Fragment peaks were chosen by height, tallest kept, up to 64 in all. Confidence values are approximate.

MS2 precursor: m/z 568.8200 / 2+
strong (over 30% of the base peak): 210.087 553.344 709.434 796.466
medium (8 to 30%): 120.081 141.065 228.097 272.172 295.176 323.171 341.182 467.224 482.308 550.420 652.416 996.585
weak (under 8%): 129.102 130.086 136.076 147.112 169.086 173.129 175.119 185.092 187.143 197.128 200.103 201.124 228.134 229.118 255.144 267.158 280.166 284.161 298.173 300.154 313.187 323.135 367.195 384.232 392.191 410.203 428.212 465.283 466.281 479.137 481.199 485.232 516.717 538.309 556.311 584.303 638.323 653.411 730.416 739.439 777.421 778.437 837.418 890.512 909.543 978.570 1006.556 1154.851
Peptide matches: {"(carb)-PSLSGVAPLPR": "90%"}
Mods: carbamylation on the N-terminus
Molecular formula: C50H85N15O15
Calculated monoisotopic mass: 1135.6350 Da
Precursor error: -8.4 ppm
Backbone bonds with an ion: 9 of 10
Species: Homo sapiens
Order not fixed by the main ion series: P8-L9
Peaks accounted for:
y8	796.466
y7	709.434
y5	553.344
b2-H2O	210.087
y4	482.308
b2	228.097
b3-H2O	323.171
b3	341.182
y10	996.585
y6	652.416
y2	272.172
b5-H2O	467.224
b1	141.065
y9	909.543
y2-NH3	255.144
a3	313.187
internal SL	201.124
b4	428.212
b4-H2O	410.203
y1	175.119
a2	200.103
b5	485.232
b6	584.303
y4-NH3	465.283
internal SL-CO	173.129
internal GVA	228.134
y10-H2O	978.570
a6	556.311

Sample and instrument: Organism(s): Homo sapiens. The sample: run type: fraction series; strain: HEK293; material: cells; fraction: 08. The digest was prepared with trypsin. The fragments were produced by HCD.